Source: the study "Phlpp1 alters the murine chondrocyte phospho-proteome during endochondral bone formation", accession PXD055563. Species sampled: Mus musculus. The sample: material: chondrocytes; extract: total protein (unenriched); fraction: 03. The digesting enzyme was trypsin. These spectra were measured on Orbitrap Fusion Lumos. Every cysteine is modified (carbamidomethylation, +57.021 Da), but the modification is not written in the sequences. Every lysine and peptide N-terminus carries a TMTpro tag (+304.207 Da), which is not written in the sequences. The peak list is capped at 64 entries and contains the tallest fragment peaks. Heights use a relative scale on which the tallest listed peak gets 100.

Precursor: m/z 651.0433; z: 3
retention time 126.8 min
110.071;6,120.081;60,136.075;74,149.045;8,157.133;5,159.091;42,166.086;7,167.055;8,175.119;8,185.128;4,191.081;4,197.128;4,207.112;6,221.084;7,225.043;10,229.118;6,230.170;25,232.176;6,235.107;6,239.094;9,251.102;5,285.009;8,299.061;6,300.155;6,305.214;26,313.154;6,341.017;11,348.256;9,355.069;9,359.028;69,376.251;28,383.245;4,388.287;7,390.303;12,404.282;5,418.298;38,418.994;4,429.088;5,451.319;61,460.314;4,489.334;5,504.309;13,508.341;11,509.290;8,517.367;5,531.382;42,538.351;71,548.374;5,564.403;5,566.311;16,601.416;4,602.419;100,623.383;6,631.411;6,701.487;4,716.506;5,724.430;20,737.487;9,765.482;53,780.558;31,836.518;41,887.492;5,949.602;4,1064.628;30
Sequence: LLAYALDYWSK - secure
PTMs: only the fixed ones | Error: -1.6 ppm | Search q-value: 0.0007
Interpreted peaks: 451.319 [y1] | 538.351 [y2] | 724.430 [y3] | 887.492 [y4] | 418.298 [b1] | 531.382 [b2] | 602.419 [b3] | 765.482 [b4] | 836.518 [b5] | 949.602 [b6] | 1064.628 [b7] | 390.303 [a1] | 737.487 [a4] | 157.133 [int. LA-CO] | 185.128 [int. LA] | 207.112 [int. AY-CO] | 229.118 [int. LD] | 235.107 [int. AY] | 300.155 [int. ALD] | 136.075 [immonium Y] | 159.091 [immonium W] | 305.214 [intact tag]